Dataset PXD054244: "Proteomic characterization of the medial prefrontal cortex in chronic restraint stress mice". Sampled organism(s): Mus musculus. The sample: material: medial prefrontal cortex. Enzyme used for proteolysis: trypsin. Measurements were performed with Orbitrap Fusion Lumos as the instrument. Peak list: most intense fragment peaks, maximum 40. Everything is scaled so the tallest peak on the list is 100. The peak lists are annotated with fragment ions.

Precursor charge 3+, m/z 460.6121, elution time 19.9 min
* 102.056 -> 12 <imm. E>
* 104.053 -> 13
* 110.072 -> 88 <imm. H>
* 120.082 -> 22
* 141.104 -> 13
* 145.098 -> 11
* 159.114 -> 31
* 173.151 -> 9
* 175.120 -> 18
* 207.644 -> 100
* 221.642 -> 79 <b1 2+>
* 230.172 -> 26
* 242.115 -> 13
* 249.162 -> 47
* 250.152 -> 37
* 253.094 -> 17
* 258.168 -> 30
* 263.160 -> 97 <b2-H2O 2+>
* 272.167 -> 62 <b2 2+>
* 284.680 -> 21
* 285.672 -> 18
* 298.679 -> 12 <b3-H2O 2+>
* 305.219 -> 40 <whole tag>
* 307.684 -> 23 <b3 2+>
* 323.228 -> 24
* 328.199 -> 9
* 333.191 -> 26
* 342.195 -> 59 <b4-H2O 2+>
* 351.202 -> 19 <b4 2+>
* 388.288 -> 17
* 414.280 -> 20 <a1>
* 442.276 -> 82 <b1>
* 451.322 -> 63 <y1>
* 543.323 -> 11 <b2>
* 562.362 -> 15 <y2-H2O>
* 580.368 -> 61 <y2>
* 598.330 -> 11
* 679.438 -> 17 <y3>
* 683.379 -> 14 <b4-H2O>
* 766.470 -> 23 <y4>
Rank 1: [+304.2071]-HTASVEK[+304.2071], confident, 99%
Intensity explained: 61%
Neutral mass: 1378.814 Da